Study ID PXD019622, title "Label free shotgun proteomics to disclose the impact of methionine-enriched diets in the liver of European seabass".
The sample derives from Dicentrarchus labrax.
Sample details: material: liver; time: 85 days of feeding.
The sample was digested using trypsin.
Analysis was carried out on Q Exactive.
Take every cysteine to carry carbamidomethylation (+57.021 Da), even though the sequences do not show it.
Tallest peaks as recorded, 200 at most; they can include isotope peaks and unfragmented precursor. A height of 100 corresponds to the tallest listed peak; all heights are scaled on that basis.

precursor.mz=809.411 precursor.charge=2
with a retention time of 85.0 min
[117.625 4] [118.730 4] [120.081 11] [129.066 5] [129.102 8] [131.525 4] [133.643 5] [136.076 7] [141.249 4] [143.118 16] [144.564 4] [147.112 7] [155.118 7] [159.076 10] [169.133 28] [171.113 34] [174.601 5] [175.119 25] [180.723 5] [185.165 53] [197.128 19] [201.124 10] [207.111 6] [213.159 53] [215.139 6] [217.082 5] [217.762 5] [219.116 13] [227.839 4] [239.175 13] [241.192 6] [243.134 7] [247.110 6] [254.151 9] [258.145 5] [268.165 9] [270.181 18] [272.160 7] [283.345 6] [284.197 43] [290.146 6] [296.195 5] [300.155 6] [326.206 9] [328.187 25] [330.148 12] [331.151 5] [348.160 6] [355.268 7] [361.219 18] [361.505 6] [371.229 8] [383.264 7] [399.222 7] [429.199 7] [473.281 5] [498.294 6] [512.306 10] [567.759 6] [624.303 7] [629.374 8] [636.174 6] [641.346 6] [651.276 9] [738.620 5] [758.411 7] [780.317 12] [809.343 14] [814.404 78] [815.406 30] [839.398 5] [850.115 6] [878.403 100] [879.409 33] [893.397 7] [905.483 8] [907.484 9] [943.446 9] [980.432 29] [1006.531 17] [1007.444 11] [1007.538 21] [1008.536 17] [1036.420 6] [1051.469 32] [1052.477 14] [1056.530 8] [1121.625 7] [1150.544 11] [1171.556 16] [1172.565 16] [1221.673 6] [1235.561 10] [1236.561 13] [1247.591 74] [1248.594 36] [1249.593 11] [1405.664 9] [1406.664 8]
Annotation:
- y1, 175.119
- y2, 290.146
- y5, 651.276
- y6, 780.317
- y7, 893.397
- y8, 980.432
- y9, 1051.469
- y10, 1150.544
- y11, 1247.591
- y11++, 624.303
- y13, 1405.664
- b2, 213.159
- b3, 270.181
- b4, 371.229
- a2, 185.165
- internal LGT-H2O, 254.151
- internal VAS, 258.145
- internal PVA, 268.165
- internal LGT, 272.160
- y9 M+1, 1052.477
- y11 M+1, 1248.594
- y11 M+2, 1249.593
- y13 M+1, 1406.664
Top hit: VLGTPVASIEMTEDR (secure)
Mods: none | Matched intensity: 33% | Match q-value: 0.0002 | Measured neutral mass: 1616.807 Da | Stretches of unproven order: V1-L2, M11-E13